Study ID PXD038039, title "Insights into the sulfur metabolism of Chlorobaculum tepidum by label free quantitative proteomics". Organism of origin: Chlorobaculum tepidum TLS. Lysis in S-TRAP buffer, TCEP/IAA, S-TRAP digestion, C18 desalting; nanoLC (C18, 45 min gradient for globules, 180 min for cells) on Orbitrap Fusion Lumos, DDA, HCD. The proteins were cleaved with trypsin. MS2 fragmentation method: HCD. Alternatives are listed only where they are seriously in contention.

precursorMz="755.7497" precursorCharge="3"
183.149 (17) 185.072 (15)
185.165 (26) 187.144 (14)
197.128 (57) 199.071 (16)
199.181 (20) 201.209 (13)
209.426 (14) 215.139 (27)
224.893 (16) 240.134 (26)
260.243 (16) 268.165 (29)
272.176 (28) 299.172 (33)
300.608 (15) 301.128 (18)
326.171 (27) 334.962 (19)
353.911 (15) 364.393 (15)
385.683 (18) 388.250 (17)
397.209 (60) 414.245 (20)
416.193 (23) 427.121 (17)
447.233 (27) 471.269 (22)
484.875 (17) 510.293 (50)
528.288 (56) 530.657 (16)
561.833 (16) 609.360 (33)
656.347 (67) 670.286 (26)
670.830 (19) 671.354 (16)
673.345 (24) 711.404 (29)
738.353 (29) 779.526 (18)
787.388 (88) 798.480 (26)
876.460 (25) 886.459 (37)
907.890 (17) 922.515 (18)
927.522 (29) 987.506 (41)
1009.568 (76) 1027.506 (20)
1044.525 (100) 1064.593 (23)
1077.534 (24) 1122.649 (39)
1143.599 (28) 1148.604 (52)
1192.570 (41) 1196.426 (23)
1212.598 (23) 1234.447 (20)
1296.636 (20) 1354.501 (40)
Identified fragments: 240.13 [PAA internal]; 299.17 [b3]; 385.68 [y8-NH3²⁺]; 414.25 [y4]; 416.19 [VMQG internal]; 447.23 [b9-NH3²⁺]; 471.27 [y5]; 528.29 [y6]; 561.83 [b11²⁺]; 656.35 [y7]; 787.39 [y8]; 886.46 [y9]; 987.51 [y10]; 1009.57 [b10]; 1027.51 [y11-NH3]; 1044.53 [y11]; 1122.65 [b11]; 1143.60 [y12]
Plausible peptides:
  GLQLKSPEGVLVGTVMQGGPAAR, 0.99
PTMs: none
Calculated monoisotopic mass: 2264.2311 Da
Error: -1.7 ppm
Matched intensity: 39%
Bonds covered: 11 of 22
Precursor neutral mass: 2264.227 Da